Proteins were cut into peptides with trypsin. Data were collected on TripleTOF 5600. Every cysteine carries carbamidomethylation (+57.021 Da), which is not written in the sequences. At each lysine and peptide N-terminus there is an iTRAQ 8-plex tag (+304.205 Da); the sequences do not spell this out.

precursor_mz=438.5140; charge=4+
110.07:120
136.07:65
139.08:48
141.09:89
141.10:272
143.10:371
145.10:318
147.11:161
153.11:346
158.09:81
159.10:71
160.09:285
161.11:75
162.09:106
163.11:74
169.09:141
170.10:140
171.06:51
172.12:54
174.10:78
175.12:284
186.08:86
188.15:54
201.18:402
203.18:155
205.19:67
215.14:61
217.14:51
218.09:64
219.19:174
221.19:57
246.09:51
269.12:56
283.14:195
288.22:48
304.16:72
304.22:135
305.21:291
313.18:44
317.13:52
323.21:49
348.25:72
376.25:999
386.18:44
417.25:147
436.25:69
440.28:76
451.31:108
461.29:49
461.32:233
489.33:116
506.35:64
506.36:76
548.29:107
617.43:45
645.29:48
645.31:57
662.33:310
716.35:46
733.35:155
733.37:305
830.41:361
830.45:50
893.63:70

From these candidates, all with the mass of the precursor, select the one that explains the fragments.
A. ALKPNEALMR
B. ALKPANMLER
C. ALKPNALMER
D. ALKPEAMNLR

B. How many b and y ions does each candidate match? 6 for A, 10 for B, 8 for C and 6 for D.

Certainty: 99%
Labelled peaks:
158.09 → y1-NH3
175.12 → y1
283.14 → PAN internal
304.16 → y2
305.21 → tag ion
317.13 → ANM internal
348.25 → a1
376.25 → b1
417.25 → y3
461.32 → b3^2+
489.33 → b2
548.29 → y4
645.31 → y5-NH3
662.33 → y5
716.35 → y6-NH3
733.37 → y6
830.41 → y7
893.63 → a3